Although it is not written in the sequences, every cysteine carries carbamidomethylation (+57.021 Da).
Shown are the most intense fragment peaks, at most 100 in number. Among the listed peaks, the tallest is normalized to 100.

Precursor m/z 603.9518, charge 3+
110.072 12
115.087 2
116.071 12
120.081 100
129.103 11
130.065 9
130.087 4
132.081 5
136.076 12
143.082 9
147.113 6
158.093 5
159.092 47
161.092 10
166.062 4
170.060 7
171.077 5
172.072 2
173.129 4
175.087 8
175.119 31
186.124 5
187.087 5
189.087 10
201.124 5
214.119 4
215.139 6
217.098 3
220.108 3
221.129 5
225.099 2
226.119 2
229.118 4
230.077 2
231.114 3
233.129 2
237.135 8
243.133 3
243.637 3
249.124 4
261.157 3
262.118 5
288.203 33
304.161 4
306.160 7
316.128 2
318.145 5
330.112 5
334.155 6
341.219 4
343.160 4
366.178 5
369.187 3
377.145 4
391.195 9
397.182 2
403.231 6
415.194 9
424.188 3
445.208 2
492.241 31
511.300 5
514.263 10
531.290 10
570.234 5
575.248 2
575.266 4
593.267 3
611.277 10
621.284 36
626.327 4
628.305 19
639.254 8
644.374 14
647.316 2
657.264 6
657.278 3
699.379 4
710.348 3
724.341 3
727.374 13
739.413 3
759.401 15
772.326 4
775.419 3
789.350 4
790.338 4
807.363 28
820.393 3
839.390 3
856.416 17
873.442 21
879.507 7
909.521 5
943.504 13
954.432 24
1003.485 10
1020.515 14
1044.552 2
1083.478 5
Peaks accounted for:
mz,ion
120.081,immonium F
159.092,immonium W
621.284,y5
492.241,y4
175.119,y1
807.363,y6
954.432,y7
628.305,b6
856.416,b8
727.374,b7
189.087,internal TS
514.263,b5
1003.485,b9
161.092,internal TS-CO
611.277,b6-NH3
391.195,y3
415.194,b4
306.160,internal FW-CO
334.155,internal FW
1083.478,y8
171.077,internal TS-H2O
201.124,internal VE-CO
186.124,b2
158.093,y1-NH3
214.119,internal VN
699.379,a7
790.338,y6-NH3
343.160,internal NVE
229.118,internal VE
249.124,b5-NH3^2
304.161,y2
789.350,y6-H2O
839.390,b8-NH3
710.348,b7-NH3
316.128,internal WE
230.077,internal ND
397.182,b4-H2O
172.072,internal GN
Ranking:
1. KGNDVNVEFWETSER (0.99)
PTMs: none
Calculated monoisotopic mass: 1808.8329 Da
Precursor mass error: +0.3 ppm
Measured neutral mass: 1808.834 Da
Order not fixed by the main ion series: K1-G2, N3-D4

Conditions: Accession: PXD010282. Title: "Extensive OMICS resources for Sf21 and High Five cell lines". The study covers Spodoptera frugiperda and Trichoplusia ni. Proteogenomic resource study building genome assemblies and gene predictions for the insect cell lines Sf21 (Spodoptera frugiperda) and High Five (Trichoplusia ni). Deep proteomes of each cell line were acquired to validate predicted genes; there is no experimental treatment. Sample conditions: strain: Sf21; material: cells; extract: tryptic peptides, high pH reversed-phase prefractionated; method: MaxQuant Andromeda peak list, HCD FTMS. For digestion, trypsin was used. The peak lists were processed by MaxQuant, which moves fragments of known charge to their 1+ m/z.